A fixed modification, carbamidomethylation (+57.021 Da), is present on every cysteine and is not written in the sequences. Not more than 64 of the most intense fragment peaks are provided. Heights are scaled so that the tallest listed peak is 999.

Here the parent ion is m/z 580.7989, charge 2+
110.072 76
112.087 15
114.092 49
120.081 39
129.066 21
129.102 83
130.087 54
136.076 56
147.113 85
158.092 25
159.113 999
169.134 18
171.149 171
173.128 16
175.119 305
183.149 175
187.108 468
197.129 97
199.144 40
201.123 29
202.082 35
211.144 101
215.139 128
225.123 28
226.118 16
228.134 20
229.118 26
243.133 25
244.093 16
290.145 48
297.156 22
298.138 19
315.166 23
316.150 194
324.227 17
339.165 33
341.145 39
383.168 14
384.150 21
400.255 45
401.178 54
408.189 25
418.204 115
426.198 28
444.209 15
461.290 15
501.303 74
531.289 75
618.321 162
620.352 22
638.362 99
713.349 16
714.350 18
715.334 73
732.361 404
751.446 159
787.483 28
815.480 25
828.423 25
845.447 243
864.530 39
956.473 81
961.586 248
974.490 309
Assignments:
y1	175.119
y2	290.145
y3	418.204
y4	531.289
y5	618.321
y6	732.361
y7	845.447
y8	974.490
b2	187.108
b3	316.150
y1-NH3	158.092
y3-NH3	401.178
y6-H2O	714.350
y6-NH3	715.334
y7-NH3	828.423
y8-H2O	956.473
b3-H2O	298.138
a2	159.113
int SI-CO	173.128
int SI	201.123
int NS	202.082
int EI-CO	215.139
int EI-H2O	225.123
int IN	228.134
int VE	229.118
int EI	243.133
int QD	244.093
int INS-H2O	297.156
int INS	315.166
int EINS	444.209
Imm-R-NH3	112.087
Interpretation: SVEINSIQDR, probability 99%
Modified residues: none | Molecular formula: C47H81N15O19 | Bond coverage: 8 of 9 | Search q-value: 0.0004 | Observed mass: 1159.583 Da | Stretches of unproven order: S1-V2

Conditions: Species listed for the study: Spodoptera frugiperda and Trichoplusia ni. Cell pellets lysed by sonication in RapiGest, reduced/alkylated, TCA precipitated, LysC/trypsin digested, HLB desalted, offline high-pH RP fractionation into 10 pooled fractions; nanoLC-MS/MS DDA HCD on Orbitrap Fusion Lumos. Digestion of the proteins employed trypsin. Fragments with a clear isotope pattern were recalculated as singly charged ions.